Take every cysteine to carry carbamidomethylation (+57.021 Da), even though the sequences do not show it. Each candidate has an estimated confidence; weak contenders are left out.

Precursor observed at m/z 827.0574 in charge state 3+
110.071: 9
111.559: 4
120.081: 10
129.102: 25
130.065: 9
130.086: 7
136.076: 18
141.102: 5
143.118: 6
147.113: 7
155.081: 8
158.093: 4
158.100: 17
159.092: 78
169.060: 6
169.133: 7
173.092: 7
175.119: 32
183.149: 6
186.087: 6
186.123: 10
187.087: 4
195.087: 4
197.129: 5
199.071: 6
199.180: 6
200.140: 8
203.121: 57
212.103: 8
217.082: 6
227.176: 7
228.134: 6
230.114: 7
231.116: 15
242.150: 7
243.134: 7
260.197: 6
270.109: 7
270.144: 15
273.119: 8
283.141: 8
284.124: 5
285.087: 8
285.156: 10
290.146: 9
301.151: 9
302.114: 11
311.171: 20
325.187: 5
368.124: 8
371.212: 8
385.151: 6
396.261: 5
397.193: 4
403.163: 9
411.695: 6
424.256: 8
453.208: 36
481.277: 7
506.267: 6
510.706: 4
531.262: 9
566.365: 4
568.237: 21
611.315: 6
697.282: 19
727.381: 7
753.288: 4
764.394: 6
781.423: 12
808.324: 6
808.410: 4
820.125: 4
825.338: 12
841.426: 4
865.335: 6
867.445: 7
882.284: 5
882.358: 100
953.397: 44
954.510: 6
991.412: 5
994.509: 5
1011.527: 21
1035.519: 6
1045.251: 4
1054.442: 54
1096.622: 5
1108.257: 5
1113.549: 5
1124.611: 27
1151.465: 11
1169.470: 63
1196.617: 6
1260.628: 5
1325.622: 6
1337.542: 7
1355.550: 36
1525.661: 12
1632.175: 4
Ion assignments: y7 (882.358), imm W (159.092), y10 (1169.470), a2 (203.121), y9 (1054.442), y8 (953.397), y11 (1355.550), y3 (453.208), y1 (175.119), b11 (1124.611), y4 (568.237), b10 (1011.527), int. PVN (311.171), y5 (697.282), imm Y (136.076), b2 (231.116), y6 (825.338), y13 (1525.661), y10-18 (1151.465), int. WD (302.114), int. GK (186.123), int. NLG (285.156), b5 (531.262), int. DGK (301.151), b4 (403.163), y2 (290.146), y2-17 (273.119), int. NL-28 (200.140), int. PVNL (424.256), int. TAG-18 (212.103), int. TA-18 (155.081), b7 (727.381), int. TAG (230.114), int. PVNLG (481.277), int. PV-28 (169.133), y11-18 (1337.542), int. TA (173.092), b9 (954.510), int. GQ (186.087), int. NL (228.134), y7-17 (865.335), b10^2 (506.267), int. DT-18 (199.071), b4-18 (385.151), int. DT (217.082), b10-17 (994.509), int. PV (197.129), a11 (1096.622), y1-17 (158.093), b8 (841.426)
Top hit: MVDGKPVNLGLWDTAGQEDYDR (99%)
Modified residues: none; Precursor mass error: +0.7 ppm; Explained intensity: 73%; Cleavages seen: 18 of 21; Observed mass: 2478.150 Da; Order taken from the database: M1-V2, D3-G4, P6-V7

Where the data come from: Sample organism: Homo sapiens. Sample details: clinical group: histologically normal; time: adult; material: natural killer cells; extract: SDS-PAGE gel protein fractionation; method: gel fractionation, LTQ Orbitrap Elite; fraction: 22. Fragmented using HCD.